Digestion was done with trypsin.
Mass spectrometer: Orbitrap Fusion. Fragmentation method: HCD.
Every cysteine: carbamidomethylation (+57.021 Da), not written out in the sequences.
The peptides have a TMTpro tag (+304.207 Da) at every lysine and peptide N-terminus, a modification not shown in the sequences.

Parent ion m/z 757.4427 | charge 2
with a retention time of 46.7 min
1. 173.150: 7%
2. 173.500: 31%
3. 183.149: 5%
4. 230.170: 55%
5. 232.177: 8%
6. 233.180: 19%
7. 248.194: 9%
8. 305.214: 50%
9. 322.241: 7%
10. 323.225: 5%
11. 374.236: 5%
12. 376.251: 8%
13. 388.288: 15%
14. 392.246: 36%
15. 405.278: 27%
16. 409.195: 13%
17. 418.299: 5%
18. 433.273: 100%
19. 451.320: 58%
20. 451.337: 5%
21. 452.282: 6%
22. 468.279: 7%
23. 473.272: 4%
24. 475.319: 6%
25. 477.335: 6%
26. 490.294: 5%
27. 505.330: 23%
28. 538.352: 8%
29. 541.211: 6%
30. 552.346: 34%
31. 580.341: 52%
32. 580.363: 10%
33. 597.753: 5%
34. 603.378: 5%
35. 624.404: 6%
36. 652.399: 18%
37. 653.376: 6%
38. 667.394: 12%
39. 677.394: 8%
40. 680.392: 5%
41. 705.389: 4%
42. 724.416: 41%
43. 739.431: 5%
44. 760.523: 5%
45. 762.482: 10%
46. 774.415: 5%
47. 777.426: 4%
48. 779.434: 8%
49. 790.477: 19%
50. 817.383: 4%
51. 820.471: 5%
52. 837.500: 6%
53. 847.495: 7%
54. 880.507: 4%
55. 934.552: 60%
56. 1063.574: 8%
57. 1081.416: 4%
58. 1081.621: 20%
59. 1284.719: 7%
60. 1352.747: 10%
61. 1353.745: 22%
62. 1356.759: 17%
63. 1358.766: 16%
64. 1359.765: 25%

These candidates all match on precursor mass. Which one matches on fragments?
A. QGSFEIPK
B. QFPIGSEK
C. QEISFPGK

B, peptide QFPIGSEK. Number of matched b and y ions: 5 for A, 13 for B and 4 for C.

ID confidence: confident, 99%
Annotated peaks:
y1 451.320
y2 580.363
y3 667.394
y4 724.416
y5 837.500
y6 934.552
y7 1081.621
b1 433.273
b2 580.341
b3 677.394
b4 790.477
b5 847.495
b7 1063.574
y5-NH3 820.471
a1 405.278
a2 552.346
a4 762.482
whole tag 305.214